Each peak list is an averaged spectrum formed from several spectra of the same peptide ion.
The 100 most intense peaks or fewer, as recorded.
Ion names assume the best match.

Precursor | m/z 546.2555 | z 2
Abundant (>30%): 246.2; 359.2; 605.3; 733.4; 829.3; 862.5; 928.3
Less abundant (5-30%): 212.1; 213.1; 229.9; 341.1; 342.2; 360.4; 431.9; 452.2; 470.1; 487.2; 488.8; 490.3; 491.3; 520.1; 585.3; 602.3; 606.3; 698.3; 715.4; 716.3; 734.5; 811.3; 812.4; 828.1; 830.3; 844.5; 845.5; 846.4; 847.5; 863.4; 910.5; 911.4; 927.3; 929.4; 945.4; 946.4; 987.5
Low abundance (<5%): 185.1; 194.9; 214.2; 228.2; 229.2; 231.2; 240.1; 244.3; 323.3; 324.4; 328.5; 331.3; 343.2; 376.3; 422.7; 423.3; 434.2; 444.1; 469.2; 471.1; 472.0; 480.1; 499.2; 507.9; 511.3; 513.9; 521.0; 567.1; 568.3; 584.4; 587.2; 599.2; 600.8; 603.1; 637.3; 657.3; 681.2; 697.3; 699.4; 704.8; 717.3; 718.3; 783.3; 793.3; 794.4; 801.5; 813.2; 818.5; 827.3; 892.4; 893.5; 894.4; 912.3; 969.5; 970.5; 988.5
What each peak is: 246.2 = y2; 490.3 = y4; 605.3 = y5; 733.4 = y6; 862.5 = y7; 488.8 = y8^2; 487.2 = b4; 602.3 = b5; 846.4 = b7; 945.4 = b8; 228.2 = y2-H2O; 715.4 = y6-H2O; 844.5 = y7-H2O; 845.5 = y7-NH3; 212.1 = b2-H2O; 341.1 = b3-H2O; 469.2 = b4-H2O; 470.1 = b4-NH3; 829.3 = b7-NH3; 342.2 = b3-NH3 or y3-NH3; 359.2 = y3 or b3; 716.3 = b6-NH3 or y6-NH3; 491.3 = y4 isotope; 606.3 = y5 isotope; 734.5 = y6 isotope; 830.3 = b7-NH3 isotope; 847.5 = b7 isotope; 863.4 = y7 isotope; 946.4 = b8 isotope
Possible peptides:
#1 DNEQDMIVK (99%)
Modifications: none
Formula: C44H74N12O18S
Intensity explained: 65%
Source protein: LPS-assembly lipoprotein LptE (lptE, P0ADC1)

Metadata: Sample from Escherichia coli. These are CID spectra. The fragment scans are low resolution (about ±0.5 m/z).